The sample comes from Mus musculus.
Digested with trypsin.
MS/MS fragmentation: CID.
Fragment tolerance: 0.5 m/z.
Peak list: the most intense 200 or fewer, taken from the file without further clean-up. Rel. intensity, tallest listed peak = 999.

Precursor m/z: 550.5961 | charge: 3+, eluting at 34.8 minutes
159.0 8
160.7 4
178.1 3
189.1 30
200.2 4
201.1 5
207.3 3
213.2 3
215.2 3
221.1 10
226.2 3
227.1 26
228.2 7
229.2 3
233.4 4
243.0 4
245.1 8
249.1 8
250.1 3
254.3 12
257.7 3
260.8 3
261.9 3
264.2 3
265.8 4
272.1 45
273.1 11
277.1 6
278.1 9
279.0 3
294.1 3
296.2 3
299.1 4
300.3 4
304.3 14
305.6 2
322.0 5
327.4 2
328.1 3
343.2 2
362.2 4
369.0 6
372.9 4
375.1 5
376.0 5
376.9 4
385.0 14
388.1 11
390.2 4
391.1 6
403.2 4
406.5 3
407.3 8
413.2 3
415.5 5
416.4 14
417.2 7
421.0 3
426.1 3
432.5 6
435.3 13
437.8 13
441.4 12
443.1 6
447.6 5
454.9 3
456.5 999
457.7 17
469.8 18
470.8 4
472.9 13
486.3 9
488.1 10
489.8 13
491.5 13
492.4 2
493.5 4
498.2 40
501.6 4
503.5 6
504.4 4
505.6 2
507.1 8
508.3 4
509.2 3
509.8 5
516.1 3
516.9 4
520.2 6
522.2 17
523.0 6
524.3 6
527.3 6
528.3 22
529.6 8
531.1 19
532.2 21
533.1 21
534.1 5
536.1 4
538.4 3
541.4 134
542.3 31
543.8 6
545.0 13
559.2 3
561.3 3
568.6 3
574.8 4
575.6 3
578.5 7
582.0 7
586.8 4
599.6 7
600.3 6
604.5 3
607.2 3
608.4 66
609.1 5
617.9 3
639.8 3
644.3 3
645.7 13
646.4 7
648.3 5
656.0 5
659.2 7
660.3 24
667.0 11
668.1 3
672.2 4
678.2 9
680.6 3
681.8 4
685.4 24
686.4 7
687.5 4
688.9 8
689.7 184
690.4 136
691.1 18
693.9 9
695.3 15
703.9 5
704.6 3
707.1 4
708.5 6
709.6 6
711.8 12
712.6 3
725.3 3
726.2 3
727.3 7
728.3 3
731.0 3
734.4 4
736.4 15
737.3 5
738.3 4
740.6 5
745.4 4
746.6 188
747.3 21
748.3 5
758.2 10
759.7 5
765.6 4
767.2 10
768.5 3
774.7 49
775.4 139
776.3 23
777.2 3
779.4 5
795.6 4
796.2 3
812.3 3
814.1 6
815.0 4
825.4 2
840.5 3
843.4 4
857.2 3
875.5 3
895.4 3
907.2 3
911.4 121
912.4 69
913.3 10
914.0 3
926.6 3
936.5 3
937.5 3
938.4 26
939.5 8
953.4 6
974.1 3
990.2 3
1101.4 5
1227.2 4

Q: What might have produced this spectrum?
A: TGLYNYYDDEK(+6)EK(+6)
Assignment confidence: 99%

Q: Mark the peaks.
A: 272.1 b3; 498.2 y11^3+; 528.3 y4-NH3; 532.2 b5-NH3; 608.4 y9^2+; 660.3 y5; 689.7 y10^2+; 746.6 y11^2+; 774.7 y12^2+; 775.4 y6; 776.3 y6 isotope; 938.4 y7; 939.5 y7 isotope